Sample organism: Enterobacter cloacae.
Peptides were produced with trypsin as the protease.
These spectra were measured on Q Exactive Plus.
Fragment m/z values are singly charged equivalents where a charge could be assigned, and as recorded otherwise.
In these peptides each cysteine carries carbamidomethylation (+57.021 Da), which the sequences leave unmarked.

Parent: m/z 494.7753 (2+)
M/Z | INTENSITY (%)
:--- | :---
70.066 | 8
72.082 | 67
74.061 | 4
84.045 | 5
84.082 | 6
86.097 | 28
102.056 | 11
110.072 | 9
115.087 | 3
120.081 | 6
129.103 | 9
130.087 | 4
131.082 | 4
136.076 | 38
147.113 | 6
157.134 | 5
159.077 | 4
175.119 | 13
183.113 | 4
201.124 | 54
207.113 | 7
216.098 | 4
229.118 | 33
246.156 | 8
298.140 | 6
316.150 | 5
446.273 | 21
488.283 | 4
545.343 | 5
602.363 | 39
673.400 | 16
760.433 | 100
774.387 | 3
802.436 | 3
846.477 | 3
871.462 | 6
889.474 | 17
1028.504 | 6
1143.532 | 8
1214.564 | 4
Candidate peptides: {"VESAGVSLAR": "secure, 99%"}
Mods: none
Precursor mass error: +1.2 ppm
Bond coverage: 8 of 9
Protein match: Molybdopterin-synthase adenylyltransferase (moeB, A0A7H8UJ33)
Protein's organism: Enterobacter cloacae
Observed mass: 987.536 Da
Order not fixed by the main ion series: S7-L8
Marked peaks:
- y1, 175.119
- y2, 246.156
- y4, 446.273
- y5, 545.343
- y6, 602.363
- y7, 673.400
- y8, 760.433
- y9, 889.474
- b2, 229.118
- b3, 316.150
- y9-H2O, 871.462
- b3-H2O, 298.140
- a2, 201.124
- internal-SA-CO, 131.082
- internal-SA, 159.077
- internal-SAG, 216.098
- imm. V, 72.082
- imm. E-H2O, 84.045
- imm. L/I, 86.097
- imm. E, 102.056